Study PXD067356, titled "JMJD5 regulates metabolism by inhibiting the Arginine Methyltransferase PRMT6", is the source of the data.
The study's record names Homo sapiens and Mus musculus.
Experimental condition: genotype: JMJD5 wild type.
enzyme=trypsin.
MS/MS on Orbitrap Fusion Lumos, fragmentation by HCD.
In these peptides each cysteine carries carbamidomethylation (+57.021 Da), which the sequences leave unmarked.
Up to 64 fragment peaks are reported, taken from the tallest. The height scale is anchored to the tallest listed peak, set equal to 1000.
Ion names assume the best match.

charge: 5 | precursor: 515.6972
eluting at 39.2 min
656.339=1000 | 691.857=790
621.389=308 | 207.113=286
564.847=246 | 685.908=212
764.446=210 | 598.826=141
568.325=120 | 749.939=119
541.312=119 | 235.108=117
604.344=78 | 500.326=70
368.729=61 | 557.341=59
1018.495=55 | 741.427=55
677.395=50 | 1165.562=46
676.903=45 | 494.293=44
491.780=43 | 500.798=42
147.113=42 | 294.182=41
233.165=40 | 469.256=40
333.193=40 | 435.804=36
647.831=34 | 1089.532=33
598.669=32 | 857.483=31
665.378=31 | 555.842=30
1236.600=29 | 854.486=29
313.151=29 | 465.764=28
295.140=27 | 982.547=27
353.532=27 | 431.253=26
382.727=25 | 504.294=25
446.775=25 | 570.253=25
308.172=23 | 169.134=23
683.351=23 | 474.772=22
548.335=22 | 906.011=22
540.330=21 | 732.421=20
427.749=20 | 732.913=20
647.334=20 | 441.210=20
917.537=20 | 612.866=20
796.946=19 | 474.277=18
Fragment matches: 147.113 = y1, 435.804 = y7++, 500.326 = y8++, 564.847 = y9++, 621.389 = y10++, 685.908 = y11++, 749.939 = y12++, 857.483 = y14++, 906.011 = y15++, 604.344 = y15+++, 469.256 = b4, 568.325 = b5, 665.378 = b6, 333.193 = b6++, 764.446 = b7, 382.727 = b7++, 431.253 = b8++, 474.772 = b9++, 555.842 = y9-H2O++, 676.903 = y11-H2O++, 677.395 = y11-NH3++, 741.427 = y12-NH3++, 465.764 = b9-H2O++, 233.165 = a2, 540.330 = a5, 294.182 = int(PVP), 295.140 = int(PSQ-H2O), 308.172 = int(AHV), 313.151 = int(PSQ), 441.210 = int(PSQQ), 570.253 = int(PSQQE)
Plausible peptides:
- FIAHVPVPSQQEIEEALVRRKK | 99%
Elemental formula: C116H192N34O32 | Explained intensity: 39% | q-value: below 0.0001 | Measured neutral mass: 2573.450 Da